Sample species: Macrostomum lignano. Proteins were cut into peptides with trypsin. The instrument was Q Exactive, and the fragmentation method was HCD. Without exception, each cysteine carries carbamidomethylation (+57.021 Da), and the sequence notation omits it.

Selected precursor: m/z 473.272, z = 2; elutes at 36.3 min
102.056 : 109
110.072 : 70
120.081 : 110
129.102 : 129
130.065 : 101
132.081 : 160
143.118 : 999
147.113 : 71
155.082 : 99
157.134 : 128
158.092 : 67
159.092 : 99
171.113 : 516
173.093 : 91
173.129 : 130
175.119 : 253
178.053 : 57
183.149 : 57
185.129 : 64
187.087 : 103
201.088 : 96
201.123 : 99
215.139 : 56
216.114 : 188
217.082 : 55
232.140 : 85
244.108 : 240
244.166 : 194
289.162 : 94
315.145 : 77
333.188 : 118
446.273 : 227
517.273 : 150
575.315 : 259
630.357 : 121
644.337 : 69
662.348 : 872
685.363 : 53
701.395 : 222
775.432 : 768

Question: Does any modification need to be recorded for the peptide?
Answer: None to report.

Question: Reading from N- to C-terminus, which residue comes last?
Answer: The residue is arginine (R).

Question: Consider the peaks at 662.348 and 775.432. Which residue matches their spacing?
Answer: The peaks are 113.084 apart, matching leucine or isoleucine (L/I) with residue mass 113.084.

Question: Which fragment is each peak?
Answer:
| m/z | ion |
|---|---|
| 175.119 | y1 |
| 232.140 | y2 |
| 333.188 | y3 |
| 446.273 | y4 |
| 575.315 | y5 |
| 662.348 | y6 |
| 775.432 | y7 |
| 171.113 | b2 |
| 158.092 | y1-NH3 |
| 644.337 | y6-H2O |
| 143.118 | a2 |
| 173.129 | internal LS-CO |
| 201.123 | internal LS |
| 215.139 | internal LT |
| 217.082 | internal SE |
| 102.056 | imm(E) |

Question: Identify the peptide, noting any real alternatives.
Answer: AVLSELTGR
Estimated confidence: 99%
Also possible: none